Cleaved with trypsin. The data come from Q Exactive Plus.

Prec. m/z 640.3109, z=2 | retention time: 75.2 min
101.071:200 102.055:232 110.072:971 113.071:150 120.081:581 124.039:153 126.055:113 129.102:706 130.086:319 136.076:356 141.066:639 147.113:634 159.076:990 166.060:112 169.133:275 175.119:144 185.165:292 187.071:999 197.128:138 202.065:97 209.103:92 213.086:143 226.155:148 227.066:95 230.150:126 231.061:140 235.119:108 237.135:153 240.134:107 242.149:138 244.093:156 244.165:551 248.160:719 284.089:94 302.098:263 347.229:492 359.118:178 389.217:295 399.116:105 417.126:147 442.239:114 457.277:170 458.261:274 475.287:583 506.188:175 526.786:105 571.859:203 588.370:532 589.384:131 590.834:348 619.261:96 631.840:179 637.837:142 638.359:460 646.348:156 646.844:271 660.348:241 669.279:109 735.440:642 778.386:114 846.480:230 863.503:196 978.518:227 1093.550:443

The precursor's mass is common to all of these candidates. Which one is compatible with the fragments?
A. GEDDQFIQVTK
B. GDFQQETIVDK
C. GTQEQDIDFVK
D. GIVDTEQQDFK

A = GEDDQFIQVTK. b and y ions matched to peaks: 12 for A, 1 for B, 2 for C and 1 for D.

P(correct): 99%
Explained peaks: 101.071 -> Imm-Q, 102.055 -> Imm-E, 120.081 -> Imm-F, 129.102 -> y(1)-H2O, 130.086 -> y(1)-NH3, 147.113 -> y(1), 159.076 -> a(2), 187.071 -> b(2), 230.150 -> y(2)-H2O, 231.061 -> int. DD, 242.149 -> int. IQ, 244.093 -> int. DQ, 248.160 -> y(2), 284.089 -> b(3)-H2O, 302.098 -> b(3), 347.229 -> y(3), 359.118 -> int. DDQ, 389.217 -> int. QFI, 399.116 -> b(4)-H2O, 417.126 -> b(4), 457.277 -> y(4)-H2O, 458.261 -> y(4)-NH3, 475.287 -> y(4), 506.188 -> int. DDQF, 588.370 -> y(5), 735.440 -> y(6), 863.503 -> y(7), 978.518 -> y(8), 1093.550 -> y(9)